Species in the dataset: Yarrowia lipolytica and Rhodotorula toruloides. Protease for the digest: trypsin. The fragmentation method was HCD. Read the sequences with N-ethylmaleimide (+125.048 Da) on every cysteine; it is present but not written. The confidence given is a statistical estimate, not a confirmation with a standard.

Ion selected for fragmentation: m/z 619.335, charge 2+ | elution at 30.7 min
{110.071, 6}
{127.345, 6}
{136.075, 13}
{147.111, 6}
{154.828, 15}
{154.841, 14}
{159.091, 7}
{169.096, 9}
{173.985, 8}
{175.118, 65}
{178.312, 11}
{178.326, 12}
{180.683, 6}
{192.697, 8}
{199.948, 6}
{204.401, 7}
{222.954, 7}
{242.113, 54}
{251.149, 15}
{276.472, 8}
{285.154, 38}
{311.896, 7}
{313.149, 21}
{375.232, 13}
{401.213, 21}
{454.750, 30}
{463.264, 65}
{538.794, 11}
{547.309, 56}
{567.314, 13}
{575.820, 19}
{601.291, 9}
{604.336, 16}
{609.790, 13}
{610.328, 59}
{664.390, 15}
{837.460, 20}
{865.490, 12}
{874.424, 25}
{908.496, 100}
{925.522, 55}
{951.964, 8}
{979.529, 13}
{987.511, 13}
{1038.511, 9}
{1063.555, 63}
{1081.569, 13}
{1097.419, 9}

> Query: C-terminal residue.
Residue: arginine (R).

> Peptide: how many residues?
Residues: 12.

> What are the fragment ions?
169.096 PA internal, 175.118 y1, 242.113 b3, 285.154 a4, 313.149 b4, 401.213 y3, 454.750 y8-NH3^2, 463.264 y8^2, 538.794 y10-NH3^2, 547.309 y10^2, 567.314 y11-NH3^2, 575.820 y11^2, 610.328 b7, 837.460 b9, 908.496 y8-NH3, 925.522 y8, 979.529 y9-NH3, 1063.555 b11

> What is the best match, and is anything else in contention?
SGPAPSIARPER
Certainty: 99%

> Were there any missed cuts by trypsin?
Zero missed sites.